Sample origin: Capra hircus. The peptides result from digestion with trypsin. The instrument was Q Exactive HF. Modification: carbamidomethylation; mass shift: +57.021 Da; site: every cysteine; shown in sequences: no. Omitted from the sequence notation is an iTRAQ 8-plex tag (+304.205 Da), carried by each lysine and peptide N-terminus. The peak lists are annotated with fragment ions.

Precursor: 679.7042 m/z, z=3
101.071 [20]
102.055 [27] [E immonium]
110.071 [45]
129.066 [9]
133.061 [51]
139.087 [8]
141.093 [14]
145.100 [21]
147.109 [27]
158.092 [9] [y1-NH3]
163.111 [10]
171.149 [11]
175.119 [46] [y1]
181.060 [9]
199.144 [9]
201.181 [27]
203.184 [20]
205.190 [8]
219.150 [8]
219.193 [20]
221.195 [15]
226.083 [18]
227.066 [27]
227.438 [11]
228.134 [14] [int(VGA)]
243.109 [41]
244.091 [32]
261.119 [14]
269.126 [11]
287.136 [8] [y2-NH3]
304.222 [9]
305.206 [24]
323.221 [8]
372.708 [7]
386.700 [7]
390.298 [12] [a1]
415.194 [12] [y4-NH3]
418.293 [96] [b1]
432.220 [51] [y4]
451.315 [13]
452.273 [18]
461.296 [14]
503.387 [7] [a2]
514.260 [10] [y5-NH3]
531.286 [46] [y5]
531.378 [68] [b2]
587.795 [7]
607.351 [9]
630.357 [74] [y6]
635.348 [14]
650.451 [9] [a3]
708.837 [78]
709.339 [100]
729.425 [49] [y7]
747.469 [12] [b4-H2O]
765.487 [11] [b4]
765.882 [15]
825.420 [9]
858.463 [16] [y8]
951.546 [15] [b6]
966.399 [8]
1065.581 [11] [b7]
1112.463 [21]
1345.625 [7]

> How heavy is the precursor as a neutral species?
(m/z − 1.00728) × 3 = 2036.091 Da.

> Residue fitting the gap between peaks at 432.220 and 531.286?
Gap 99.066: valine (V), residue mass 99.068.

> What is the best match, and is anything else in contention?
LLFSADNNEVVVGAER [high, 99%]